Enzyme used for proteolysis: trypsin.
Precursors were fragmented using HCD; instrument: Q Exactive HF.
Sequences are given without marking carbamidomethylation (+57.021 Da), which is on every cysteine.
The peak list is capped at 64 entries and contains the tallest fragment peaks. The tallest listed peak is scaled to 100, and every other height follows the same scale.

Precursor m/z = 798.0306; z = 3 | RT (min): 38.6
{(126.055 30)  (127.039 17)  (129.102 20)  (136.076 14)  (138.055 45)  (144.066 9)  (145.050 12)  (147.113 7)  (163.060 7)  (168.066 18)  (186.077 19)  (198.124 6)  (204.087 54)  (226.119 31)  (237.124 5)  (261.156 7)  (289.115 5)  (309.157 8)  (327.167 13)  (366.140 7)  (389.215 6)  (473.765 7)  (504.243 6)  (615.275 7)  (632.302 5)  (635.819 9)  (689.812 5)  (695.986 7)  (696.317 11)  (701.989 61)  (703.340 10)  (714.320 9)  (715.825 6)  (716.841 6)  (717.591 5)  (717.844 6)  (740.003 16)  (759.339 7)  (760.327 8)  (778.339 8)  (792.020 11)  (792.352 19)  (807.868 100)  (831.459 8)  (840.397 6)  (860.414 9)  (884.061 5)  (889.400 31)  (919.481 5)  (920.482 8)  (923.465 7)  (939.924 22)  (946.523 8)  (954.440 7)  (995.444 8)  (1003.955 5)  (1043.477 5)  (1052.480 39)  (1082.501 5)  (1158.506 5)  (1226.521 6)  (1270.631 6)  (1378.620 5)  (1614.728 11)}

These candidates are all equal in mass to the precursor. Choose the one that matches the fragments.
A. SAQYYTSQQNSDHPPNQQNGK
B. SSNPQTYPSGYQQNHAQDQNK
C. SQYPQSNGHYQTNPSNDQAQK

Option B. Matching the b and y ions to the spectrum gives 2 for A, 20 for B and 2 for C.

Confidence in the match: confident
Ions assigned:
- y1, 147.113
- y2, 261.156
- y3, 389.215
- y4, 504.243
- y5, 632.302
- y6, 703.340
- y7, 840.397
- y8, 954.440
- y9, 1082.501
- y12(2+), 715.825
- y13(2+), 759.339
- y14, 1614.728
- y14(2+), 807.868
- y15(2+), 889.400
- y16(2+), 939.924
- y17(2+), 1003.955
- y18(2+), 1052.480
- y18(3+), 701.989
- y19(3+), 740.003
- b3, 289.115
- b6, 615.275
- b7, 778.339
- y1-H2O, 129.102
- y17-NH3(2+), 995.444
- y18-H2O(2+), 1043.477
- b7-H2O, 760.327
- precursor-H2O(3+), 792.020
- precursor-NH3(3+), 792.352
- int PQ-CO, 198.124
- int PQ, 226.119
- int PQT-H2O, 309.157
- int PQT, 327.167
- Y immonium, 136.076